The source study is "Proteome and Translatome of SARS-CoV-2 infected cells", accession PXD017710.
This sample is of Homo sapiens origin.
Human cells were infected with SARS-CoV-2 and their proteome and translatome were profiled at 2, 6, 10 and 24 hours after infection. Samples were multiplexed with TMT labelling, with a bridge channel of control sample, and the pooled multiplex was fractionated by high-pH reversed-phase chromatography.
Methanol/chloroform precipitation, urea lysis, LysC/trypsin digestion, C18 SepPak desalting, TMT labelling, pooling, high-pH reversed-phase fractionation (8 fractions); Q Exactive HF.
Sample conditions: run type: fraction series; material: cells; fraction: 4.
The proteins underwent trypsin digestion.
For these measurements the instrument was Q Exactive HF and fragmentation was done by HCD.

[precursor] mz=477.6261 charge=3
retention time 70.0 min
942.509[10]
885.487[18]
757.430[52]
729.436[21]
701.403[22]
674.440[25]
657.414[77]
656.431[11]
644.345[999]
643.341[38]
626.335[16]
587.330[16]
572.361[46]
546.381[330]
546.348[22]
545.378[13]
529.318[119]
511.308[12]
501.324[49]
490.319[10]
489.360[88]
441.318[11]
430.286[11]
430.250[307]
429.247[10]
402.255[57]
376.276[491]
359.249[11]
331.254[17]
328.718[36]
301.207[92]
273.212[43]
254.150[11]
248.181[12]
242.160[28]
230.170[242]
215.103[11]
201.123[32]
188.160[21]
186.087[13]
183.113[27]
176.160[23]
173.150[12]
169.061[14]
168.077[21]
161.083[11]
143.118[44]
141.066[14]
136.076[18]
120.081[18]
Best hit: (tmt)-AEVDLQGIK(tmt)
Confidence in the match: firm
Mass error: +1.3 ppm
Matched intensity: 85%
Backbone bonds with an ion: 8 of 8
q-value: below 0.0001
Taxon: Homo sapiens
Stretches of unproven order: none
Assignments: 376.28 -> y1; 489.36 -> y2; 546.38 -> y3; 674.44 -> y4; 301.21 -> b1; 430.25 -> b2; 529.32 -> b3; 644.35 -> b4; 757.43 -> b5; 885.49 -> b6; 942.51 -> b7; 359.25 -> y1-17; 656.43 -> y4-18; 657.41 -> y4-17; 511.31 -> b3-18; 626.34 -> b4-18; 273.21 -> a1; 402.26 -> a2; 501.32 -> a3; 729.44 -> a5; 186.09 -> int QG; 215.10 -> int VD; 230.17 -> whole tag